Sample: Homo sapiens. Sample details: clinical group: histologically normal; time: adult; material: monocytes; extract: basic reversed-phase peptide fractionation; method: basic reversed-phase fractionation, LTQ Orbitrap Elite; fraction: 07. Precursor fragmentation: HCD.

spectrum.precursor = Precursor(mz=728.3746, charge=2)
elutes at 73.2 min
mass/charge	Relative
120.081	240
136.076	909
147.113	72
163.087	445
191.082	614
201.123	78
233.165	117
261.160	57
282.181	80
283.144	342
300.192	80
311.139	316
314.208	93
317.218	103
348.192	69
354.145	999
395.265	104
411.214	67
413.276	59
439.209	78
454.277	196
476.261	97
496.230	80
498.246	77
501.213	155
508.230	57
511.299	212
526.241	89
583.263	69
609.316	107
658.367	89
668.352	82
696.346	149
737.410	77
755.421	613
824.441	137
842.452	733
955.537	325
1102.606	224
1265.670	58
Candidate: [Carbamyl]-FYFISPFGHGLK (prob. 99%)
PTMs: carbamylation on the N-terminus | Chemical formula: C73H98N16O16 | Monoisotopic mass: 1454.7347 Da | Precursor mass error: -0.0 ppm | Intensity explained: 87% | Cleavages seen: 10 of 11 | Protein match: Septin-2 (SEPTIN2, Q15019) | Neutral mass: 1454.735 Da | Stretches of unproven order: G10-L11
What each peak is: {"y1": 147.113, "y3": 317.218, "y4": 454.277, "y5": 511.299, "y6": 658.367, "y7": 755.421, "y8": 842.452, "y9": 955.537, "y10": 1102.606, "y11": 1265.670, "b1": 191.082, "b2": 354.145, "b3": 501.213, "y3-NH3": 300.192, "y8-H2O": 824.441, "a1": 163.087, "internal-IS": 201.123, "internal-FI-CO": 233.165, "internal-FI": 261.160, "internal-YF-CO": 283.144, "internal-YF": 311.139, "internal-FIS": 348.192, "internal-PFGH": 439.209, "internal-PFGHG": 496.230, "internal-PFGHGL": 609.316, "F immonium": 120.081, "Y immonium": 136.076}